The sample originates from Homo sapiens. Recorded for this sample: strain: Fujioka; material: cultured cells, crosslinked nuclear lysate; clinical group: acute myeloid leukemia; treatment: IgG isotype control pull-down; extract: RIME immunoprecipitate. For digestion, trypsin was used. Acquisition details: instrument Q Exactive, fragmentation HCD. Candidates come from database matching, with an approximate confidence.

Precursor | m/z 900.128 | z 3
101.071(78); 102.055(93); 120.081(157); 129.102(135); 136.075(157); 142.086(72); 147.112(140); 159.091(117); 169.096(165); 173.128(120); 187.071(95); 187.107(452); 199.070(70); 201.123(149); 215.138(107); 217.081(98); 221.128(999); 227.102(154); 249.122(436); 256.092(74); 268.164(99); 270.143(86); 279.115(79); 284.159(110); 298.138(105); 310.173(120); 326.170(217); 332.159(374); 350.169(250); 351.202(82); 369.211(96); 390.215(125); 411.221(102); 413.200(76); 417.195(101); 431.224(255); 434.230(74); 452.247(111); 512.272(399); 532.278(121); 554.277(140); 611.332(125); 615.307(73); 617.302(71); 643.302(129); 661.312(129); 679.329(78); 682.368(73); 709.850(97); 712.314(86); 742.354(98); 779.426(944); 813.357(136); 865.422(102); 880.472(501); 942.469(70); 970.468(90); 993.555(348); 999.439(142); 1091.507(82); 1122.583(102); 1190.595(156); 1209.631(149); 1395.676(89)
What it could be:
#1 TFTVTEK(cm)PEVIDASELTPAVTTYK, probability 75%
Precursor neutral mass: 2697.362 Da
Interpreted peaks:
102.055	immonium E
120.081	immonium F
129.102	y1-18
136.075	immonium Y
147.112	y1
169.096	int PA
173.128	int TV-28
187.071	int DA
199.070	int SE-18
201.123	int TV
215.138	int LT
217.081	int SE
221.128	a2
227.102	int PE
249.122	b2
268.164	int PAV
270.143	int TPA
284.159	int K(cm)P
310.173	y2
326.170	int PEV
332.159	b3-18
350.169	b3
369.211	int TPAV
390.215	y7(2+)
411.221	y3
413.200	int EK(cm)P
417.195	int TEK(cm)
431.224	b4-18
512.272	y4
532.278	b5-18
554.277	int PEVID
611.332	y5
661.312	b6-18
679.329	b6
682.368	y6
709.850	b12(2+)
779.426	y7
865.422	b7
880.472	y8
993.555	y9
1091.507	b9
1122.583	y10
1190.595	b10
1209.631	y11
1395.676	y13